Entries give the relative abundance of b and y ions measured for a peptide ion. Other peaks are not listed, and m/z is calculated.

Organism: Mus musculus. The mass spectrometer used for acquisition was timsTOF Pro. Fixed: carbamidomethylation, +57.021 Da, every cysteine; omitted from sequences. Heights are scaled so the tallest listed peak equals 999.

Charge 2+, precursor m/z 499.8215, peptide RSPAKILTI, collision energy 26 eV
341.193 356 b3
346.234 337 y3
412.230 356 b4
540.325 649 b5
587.413 261 y5
653.409 999 b6
755.503 325 y7
766.493 516 b7
842.535 293 y8
867.541 363 b8

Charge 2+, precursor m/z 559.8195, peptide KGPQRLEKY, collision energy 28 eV
310.176 548 y2
680.420 585 b6
708.404 256 y5
809.463 999 b7
836.462 707 y6
933.515 962 y7
990.537 755 y8

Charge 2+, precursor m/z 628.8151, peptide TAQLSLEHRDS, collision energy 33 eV
301.151 634 b3
377.178 568 y3
414.235 132 b4
501.267 497 b5
514.237 999 y4
643.279 814 y5
756.363 574 y6
843.396 945 y7
880.452 161 b8
956.480 736 y8
1084.538 317 y9

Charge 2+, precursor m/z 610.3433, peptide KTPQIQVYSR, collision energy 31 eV
425.214 442 y3
455.261 436 b4
524.283 563 y4
568.345 309 b5
652.341 543 y5
696.404 335 b6
765.425 221 y6
795.472 402 b7
893.484 691 y7
990.537 999 y8
1045.568 241 b9
1091.584 503 y9

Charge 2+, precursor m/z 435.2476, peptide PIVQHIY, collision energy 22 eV
310.213 292 b3
432.224 386 y3
438.271 212 b4
560.283 47 y4
575.330 335 b5
659.351 999 y5
688.414 42 b6
772.435 316 y6

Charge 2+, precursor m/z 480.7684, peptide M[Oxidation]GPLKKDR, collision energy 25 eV
418.241 999 y3
546.336 730 y4
659.420 519 y5
671.391 596 b6
756.473 778 y6
786.418 509 b7
813.494 423 y7

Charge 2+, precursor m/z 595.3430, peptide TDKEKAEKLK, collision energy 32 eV
345.177 266 b3
388.292 474 y3
474.219 963 b4
517.334 999 y4
588.372 460 y5
602.314 575 b5
673.352 496 b6
716.466 474 y6
802.394 661 b7
845.509 589 y7
930.489 740 b8
973.604 237 y8
1043.573 647 b9

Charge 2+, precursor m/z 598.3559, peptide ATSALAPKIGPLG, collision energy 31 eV
343.198 619 y4
444.245 999 b5
456.282 336 y5
515.282 592 b6
584.377 495 y6
681.429 787 y7
752.466 539 y8
865.551 389 y9
936.588 283 y10

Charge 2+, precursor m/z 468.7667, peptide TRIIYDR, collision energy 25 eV
371.240 721 b3
453.209 556 y3
484.324 876 b4
566.293 618 y4
647.388 515 b5
679.377 999 y5
762.414 752 b6